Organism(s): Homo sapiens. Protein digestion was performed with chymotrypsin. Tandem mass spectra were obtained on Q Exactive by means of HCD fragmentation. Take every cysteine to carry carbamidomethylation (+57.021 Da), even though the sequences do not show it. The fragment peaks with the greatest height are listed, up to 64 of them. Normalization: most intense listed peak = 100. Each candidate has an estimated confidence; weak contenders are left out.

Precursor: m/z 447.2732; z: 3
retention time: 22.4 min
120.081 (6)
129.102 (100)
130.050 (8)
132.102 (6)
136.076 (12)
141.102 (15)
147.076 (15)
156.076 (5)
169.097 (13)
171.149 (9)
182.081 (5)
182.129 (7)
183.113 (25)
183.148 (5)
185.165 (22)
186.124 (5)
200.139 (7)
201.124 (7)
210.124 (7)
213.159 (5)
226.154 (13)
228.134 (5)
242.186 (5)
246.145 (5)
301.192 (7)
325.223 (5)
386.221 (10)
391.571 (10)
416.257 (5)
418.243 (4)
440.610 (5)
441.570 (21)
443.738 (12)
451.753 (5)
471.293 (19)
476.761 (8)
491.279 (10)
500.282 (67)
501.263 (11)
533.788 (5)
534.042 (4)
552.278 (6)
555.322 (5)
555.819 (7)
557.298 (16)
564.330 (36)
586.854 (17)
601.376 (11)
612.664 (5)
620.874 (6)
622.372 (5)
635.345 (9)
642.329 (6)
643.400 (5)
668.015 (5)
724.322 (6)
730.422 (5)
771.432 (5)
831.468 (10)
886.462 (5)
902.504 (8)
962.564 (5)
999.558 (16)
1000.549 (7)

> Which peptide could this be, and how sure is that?
#1 VLKPATEGKQRL	firm

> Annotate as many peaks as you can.
132.102 (y1), 185.165 (a2), 213.159 (b2), 301.192 (y5^2+), 416.257 (y3), 451.753 (y8^2+), 491.279 (y9-18^2+), 500.282 (y9^2+), 555.322 (y10-18^2+), 555.819 (y10-17^2+), 564.330 (y10^2+), 601.376 (y5), 620.874 (y11^2+), 730.422 (y6), 831.468 (y7), 902.504 (y8), 999.558 (y9)